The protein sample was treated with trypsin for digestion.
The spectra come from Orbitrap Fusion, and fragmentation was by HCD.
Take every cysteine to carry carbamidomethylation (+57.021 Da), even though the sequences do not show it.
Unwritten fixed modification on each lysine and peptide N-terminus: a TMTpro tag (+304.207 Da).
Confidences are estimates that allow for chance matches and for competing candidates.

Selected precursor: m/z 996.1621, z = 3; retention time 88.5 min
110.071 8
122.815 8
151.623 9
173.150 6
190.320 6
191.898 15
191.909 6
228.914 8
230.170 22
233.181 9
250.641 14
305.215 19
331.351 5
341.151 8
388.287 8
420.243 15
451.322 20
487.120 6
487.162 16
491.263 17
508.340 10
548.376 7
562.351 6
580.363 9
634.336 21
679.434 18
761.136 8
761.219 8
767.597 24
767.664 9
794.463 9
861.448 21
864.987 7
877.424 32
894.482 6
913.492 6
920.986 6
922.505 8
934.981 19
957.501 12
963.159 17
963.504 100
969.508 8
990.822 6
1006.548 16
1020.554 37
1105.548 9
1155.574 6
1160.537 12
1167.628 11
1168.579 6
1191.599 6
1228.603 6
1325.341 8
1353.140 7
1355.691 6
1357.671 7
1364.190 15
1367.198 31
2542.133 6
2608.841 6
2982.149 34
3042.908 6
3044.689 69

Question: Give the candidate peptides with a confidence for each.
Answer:
#1 DVDQDVS[+79.9663]DKEFPEDVEK, 0.99

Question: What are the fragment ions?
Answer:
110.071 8 none
122.815 8 none
151.623 9 none
173.150 6 none
190.320 6 none
191.898 15 none
191.909 6 none
228.914 8 none
230.170 22 none
233.181 9 none
250.641 14 none
305.215 19 whole tag
331.351 5 none
341.151 8 none
388.287 8 none
420.243 15 b1
451.322 20 y1
487.120 6 none
487.162 16 none
491.263 17 none
508.340 10 none
548.376 7 none
562.351 6 y2-H2O
580.363 9 y2
634.336 21 b3
679.434 18 y3
761.136 8 none
761.219 8 none
767.597 24 none
767.664 9 none
794.463 9 y4
861.448 21 b10-H3PO4++
864.987 7 y9++
877.424 32 b5
894.482 6 none
913.492 6 y10-H2O++
920.986 6 none
922.505 8 y10++
934.981 19 b11-H3PO4++
957.501 12 none
963.159 17 none
963.504 100 precursor-H3PO4+++
969.508 8 none
990.822 6 none
1006.548 16 y12-H3PO4++
1020.554 37 y6
1105.548 9 b14-H3PO4++
1155.574 6 none
1160.537 12 b8-H3PO4
1167.628 11 y7
1168.579 6 y14-NH3++
1191.599 6 none
1228.603 6 none
1325.341 8 none
1353.140 7 none
1355.691 6 none
1357.671 7 none
1364.190 15 none
1367.198 31 none
2542.133 6 none
2608.841 6 none
2982.149 34 none
3042.908 6 none
3044.689 69 none

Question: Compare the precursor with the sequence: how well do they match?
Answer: The theoretical value, m/z 996.1632, yields a relative error of -1.1 ppm.